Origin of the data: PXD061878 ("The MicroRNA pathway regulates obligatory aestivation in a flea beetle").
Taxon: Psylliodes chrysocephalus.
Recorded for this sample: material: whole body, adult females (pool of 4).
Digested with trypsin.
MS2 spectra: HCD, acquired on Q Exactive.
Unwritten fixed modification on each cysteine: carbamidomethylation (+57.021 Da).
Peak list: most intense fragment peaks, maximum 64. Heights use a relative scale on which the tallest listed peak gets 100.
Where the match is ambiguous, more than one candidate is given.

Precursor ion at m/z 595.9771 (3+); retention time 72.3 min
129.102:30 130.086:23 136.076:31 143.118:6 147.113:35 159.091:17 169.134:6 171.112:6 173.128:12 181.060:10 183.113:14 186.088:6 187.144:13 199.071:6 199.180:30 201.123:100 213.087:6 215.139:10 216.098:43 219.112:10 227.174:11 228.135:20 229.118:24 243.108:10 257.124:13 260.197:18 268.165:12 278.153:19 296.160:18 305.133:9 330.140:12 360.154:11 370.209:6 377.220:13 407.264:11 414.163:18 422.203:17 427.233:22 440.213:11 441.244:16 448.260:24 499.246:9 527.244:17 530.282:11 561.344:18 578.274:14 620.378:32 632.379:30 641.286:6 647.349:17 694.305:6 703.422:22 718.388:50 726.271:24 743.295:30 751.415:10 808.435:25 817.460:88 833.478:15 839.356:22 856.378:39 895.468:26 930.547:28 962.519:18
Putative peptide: SQNPSDNIINAAIAVMK [99%]
PTMs: none
Monoisotopic mass: 1784.9091 Da
Explained intensity: 44%
Organism: Psylliodes chrysocephalus
Stretches of unproven order: S1-Q2, P4-N7
Marked peaks:
ion	m/z
y1	147.113
y2	278.153
y3	377.220
y4	448.260
y5	561.344
y6	632.379
y7	703.422
y8	817.460
y9	930.547
b2	216.098
b3	330.140
b7	743.295
b8	856.378
y1-H2O	129.102
y1-NH3	130.086
b2-NH3	199.071
b7-NH3	726.271
b8-NH3	839.356
internal NAA	257.124
internal INAA	370.209
internal NPSD	414.163
internal PSDNI	527.244